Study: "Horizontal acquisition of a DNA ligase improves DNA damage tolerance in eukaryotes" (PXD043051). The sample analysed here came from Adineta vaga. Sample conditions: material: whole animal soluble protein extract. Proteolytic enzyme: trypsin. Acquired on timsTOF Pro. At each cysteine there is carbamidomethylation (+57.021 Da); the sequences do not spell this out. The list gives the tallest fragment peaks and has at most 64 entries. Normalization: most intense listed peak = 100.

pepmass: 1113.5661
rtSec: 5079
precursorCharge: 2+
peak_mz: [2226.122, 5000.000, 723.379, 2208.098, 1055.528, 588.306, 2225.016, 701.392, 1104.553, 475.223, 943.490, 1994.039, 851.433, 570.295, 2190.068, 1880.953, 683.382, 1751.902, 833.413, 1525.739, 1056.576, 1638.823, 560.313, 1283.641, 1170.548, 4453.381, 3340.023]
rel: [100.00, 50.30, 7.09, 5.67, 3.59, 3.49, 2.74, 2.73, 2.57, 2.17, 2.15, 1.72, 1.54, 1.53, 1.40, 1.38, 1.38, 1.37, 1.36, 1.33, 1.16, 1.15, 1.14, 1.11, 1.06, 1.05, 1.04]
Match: TMLELLNQLDGFQPNHDIK (confidence 99%)
PTMs: none
Elemental formula: C98H156N26O31S
Bonds covered: 10 of 18
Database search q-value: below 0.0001
Measured neutral mass: 2225.118 Da
Annotated peaks: 2226.122 [p] | 723.379 [y6] | 1055.528 [y9] | 588.306 [b5] | 701.392 [b6] | 1104.553 [p-H2O++] | 475.223 [b4] | 943.490 [b8] | 1994.039 [y17] | 851.433 [y7] | 570.295 [b5-H2O] | 1880.953 [y16] | 683.382 [b6-H2O] | 1751.902 [y15] | 1525.739 [y13] | 1056.576 [b9] | 1638.823 [y14] | 560.313 [a5] | 1283.641 [y11] | 1170.548 [y10]